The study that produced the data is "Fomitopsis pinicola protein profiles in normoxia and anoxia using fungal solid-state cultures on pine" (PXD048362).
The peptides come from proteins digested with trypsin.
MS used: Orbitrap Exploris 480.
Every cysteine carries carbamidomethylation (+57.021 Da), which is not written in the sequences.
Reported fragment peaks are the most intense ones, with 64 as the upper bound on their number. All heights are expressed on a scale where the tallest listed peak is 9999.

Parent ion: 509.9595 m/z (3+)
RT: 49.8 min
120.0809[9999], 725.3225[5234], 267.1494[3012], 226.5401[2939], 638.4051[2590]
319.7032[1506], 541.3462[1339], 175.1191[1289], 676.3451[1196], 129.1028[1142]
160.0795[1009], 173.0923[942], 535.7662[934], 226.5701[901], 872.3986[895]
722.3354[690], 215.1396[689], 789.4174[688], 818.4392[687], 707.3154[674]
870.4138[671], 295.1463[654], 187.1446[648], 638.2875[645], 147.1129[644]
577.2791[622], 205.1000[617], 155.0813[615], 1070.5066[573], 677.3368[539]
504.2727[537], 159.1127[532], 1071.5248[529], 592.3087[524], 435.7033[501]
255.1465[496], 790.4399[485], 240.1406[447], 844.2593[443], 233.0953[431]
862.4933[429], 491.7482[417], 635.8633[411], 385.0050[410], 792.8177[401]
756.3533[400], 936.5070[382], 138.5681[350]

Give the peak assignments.
175.1191 = y1 +R; 541.3462 = y5; 638.4051 = y6 +P; 319.7032 = y6++; 577.2791 = b4; 676.3451 = b5 +V; 789.4174 = b6 +L; 255.1465 = y2-NH3

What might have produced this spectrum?
QRYEVLTPGVIPR
Confidence in the match: 0.99

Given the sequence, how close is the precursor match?
The theoretical value, m/z 509.9596, yields a relative error of -0.2 ppm.

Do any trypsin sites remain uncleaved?
The enzyme failed to cut after R2, giving a count of 1.

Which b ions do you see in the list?
b4, b5 and b6.

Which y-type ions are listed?
y1, y5 and y6.